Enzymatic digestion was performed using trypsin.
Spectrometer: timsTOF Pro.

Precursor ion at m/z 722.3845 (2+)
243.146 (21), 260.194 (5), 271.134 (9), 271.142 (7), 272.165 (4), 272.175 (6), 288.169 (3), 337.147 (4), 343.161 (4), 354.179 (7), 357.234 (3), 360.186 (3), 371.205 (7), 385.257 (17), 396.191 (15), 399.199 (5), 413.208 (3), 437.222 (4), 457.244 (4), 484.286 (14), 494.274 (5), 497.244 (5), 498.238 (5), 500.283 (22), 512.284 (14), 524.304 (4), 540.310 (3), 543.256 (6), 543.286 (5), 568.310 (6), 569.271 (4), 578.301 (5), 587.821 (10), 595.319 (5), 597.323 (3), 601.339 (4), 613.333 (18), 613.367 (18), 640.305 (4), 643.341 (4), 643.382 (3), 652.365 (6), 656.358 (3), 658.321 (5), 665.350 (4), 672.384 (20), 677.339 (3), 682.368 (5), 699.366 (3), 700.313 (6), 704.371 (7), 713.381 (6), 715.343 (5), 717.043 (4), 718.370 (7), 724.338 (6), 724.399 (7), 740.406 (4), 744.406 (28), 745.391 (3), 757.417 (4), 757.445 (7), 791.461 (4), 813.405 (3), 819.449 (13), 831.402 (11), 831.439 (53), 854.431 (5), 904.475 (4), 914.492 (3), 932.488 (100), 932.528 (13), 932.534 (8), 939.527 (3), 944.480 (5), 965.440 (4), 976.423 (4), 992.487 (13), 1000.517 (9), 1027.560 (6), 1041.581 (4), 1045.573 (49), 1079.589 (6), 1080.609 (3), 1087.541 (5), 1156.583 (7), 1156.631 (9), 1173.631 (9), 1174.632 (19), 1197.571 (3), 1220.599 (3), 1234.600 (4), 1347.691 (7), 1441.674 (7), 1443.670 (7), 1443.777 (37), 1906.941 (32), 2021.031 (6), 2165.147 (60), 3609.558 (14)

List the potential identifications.
GGGVQLTSMLDLPR
ID confidence: almost certain, 99%

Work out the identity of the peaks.
- a4, 243.146
- b4, 271.142
- y2, 272.175
- a5, 371.205
- y3, 385.257
- b5, 399.199
- a6, 484.286
- b6-H2O, 494.274
- y4, 500.283
- b6, 512.284
- b7-H2O, 595.319
- b7, 613.333
- y5, 613.367
- y12-H2O 2+, 656.358
- parent-H2O 2+, 713.381
- y6, 744.406
- b9-H2O, 813.405
- b9, 831.402
- y7, 831.439
- y8, 932.488
- b10, 944.480
- y9-H2O, 1027.560
- y9, 1045.573
- y10, 1173.631

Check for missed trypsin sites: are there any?
Zero missed sites.

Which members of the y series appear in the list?
y2, y3, y4, y5, y6, y7, y8, y9 and y10.

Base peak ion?
You are looking at y8 at m/z 932.488, which corresponds to the last 8 residues (TSMLDLPR), charge 1+.

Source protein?
Actin-like protein 6A (BJG266_LOCUS24080, A0A815RXK2, Adineta steineri), residues 322 to 335; the same sequence is also encoded elsewhere (other genes: 1).